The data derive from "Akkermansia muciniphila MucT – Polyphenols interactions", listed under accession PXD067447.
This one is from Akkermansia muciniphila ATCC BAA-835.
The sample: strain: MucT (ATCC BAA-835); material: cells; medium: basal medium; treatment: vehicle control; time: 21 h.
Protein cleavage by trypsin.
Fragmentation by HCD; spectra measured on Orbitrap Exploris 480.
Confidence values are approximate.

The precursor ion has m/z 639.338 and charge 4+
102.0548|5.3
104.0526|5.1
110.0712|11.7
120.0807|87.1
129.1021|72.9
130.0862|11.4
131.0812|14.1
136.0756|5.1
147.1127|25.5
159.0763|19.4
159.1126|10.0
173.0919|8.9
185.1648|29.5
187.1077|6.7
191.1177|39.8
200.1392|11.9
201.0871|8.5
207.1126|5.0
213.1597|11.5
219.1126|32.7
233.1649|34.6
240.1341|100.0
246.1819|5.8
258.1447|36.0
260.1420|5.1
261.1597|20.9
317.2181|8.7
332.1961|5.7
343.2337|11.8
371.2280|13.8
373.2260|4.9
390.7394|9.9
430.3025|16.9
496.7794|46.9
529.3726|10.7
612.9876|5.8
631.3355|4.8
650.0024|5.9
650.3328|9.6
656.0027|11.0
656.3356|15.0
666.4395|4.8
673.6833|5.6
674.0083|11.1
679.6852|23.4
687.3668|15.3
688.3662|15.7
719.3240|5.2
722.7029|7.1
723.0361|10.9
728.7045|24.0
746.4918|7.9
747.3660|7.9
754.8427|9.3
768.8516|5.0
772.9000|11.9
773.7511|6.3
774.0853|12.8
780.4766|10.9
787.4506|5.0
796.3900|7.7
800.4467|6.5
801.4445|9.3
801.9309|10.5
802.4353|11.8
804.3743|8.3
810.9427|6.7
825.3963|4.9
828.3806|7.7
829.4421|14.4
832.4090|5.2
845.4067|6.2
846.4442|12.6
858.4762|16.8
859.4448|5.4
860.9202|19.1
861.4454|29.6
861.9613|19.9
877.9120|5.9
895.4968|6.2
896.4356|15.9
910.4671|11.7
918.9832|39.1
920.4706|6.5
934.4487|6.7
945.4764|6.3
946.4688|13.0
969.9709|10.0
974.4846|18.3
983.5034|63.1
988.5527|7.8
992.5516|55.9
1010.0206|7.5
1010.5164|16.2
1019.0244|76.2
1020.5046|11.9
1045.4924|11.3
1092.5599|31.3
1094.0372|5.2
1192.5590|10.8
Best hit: ASVIFAEDTSRLNGTPDNHVLAVK (prob. 99%)
Modified residues: none | Chemical formula: C111H180N32O37 | Protein: Verru_Chthon cassette protein A (Amuc_0172, B2ULX2) | Protein positions: 640-663 | Protein's organism: Akkermansia muciniphila | Order not shown by the fragments: A1-S2, D8-T9, S10-T15, N18-H19
Annotated peaks:
imm(E)	102.0548
imm(H)	110.0712
imm(F)	120.0807
y1-H2O	129.1021
y1-NH3	130.0862
a2	131.0812
y1	147.1127
b2	159.0763
y3^2	159.1126
int. AE-CO	173.0919
int. VI-CO	185.1648
int. SV	187.1077
int. FA-CO	191.1177
int. AE	201.0871
int. VI	213.1597
int. FA	219.1126
int. IF-CO	233.1649
b3-H2O	240.1341
y2	246.1819
b3	258.1447
int. IF	261.1597
y3	317.2181
int. IFA	332.1961
a4	343.2337
b4	371.2280
y7^2	390.7394
y4	430.3025
y9^2	496.7794
y5	529.3726
y17^3	612.9876
y18^3	656.0027
y18^3 isotope	656.3356
y19^3	679.6852
y20^3	728.7045
y7	780.4766
y15-H2O^2	801.9309
y15-NH3^2	802.4353
y15^2	810.9427
y8	895.4968
y17-NH3^2	910.4671
y17^2	918.9832
b9	934.4487
y18-H2O^2	974.4846
y18^2	983.5034
y9	992.5516
y19-H2O^2	1010.0206
y19-NH3^2	1010.5164
y19^2	1019.0244
y20^2	1092.5599